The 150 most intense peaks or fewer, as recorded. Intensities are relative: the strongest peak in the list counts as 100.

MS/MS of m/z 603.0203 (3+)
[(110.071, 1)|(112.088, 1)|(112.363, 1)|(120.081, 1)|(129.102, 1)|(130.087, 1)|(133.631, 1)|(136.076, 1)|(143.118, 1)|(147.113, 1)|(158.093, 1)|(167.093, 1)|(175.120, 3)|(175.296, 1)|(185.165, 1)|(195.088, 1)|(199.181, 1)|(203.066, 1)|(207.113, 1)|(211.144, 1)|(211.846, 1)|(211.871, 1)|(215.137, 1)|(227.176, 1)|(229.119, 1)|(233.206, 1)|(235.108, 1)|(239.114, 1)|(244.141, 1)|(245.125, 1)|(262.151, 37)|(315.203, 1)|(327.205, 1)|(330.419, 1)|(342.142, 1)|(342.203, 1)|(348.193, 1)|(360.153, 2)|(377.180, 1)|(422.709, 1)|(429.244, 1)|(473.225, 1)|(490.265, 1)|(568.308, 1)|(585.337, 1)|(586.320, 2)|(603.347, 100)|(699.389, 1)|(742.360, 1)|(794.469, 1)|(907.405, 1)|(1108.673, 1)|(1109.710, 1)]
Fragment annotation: 147.113 is y1 +K, 315.203 is y3 +PA, 1108.673 is y10, 239.114 is b2 +TH, 699.389 is b6, 129.102 is y1-H2O, 130.087 is y1-NH3, 327.205 is y6-H2O++, 110.071 is immonium H, 136.076 is immonium Y
Match: THAYLLPLLNKIDPAK - 0.90
Modified residues: none; Chemical formula: C85H139N21O22; Theoretical neutral mass: 1806.0404 Da; Mass error: -0.7 ppm; Intensity explained: 4%; Source protein: DEAD-box ATP-dependent RNA helicase CshB (cshB, P54475); Species: Bacillus subtilis; Observed mass: 1806.039 Da; Order not fixed by the main ion series: T1-H2, A3-L6, P7-D13, P14-A15

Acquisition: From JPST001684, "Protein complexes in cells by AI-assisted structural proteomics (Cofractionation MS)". The sample was sourced from Bacillus subtilis subsp. subtilis str. 168. Sample conditions: strain: 168. The digestion used trypsin. Measured on Q Exactive.